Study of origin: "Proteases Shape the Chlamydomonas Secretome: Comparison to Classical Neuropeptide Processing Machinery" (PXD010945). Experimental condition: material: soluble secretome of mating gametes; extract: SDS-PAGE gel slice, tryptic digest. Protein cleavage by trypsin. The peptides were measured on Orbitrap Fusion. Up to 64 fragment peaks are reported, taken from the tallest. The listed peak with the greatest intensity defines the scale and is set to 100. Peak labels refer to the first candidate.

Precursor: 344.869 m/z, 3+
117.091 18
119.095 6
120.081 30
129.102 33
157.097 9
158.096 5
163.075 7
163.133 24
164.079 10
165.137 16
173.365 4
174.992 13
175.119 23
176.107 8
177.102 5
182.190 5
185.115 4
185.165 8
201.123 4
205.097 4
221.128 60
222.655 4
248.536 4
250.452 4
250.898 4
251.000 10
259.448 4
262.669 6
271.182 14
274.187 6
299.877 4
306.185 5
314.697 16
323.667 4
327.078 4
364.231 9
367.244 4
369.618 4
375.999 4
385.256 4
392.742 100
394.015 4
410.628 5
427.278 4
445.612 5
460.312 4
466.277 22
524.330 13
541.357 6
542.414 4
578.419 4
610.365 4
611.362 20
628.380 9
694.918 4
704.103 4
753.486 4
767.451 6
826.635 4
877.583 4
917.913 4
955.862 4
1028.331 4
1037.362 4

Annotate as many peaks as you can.
120.081 = imm(F); 175.119 = y1+; 201.123 = b2+; 262.669 = y4-NH3++; 271.182 = y4++; 306.185 = y5-NH3++; 314.697 = y5++; 367.244 = y3-H2O+; 385.256 = y3+; 524.330 = y4-NH3+; 541.357 = y4+; 611.362 = y5-NH3+

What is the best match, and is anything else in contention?
  SLGFSRIPR: 99%

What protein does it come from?
Galactose oxidase-like Early set domain-containing protein (CHLRE_05g243450v5, A0A2K3DSC2), residues 709 to 717.

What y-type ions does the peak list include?
y1, y3, y4 and y5.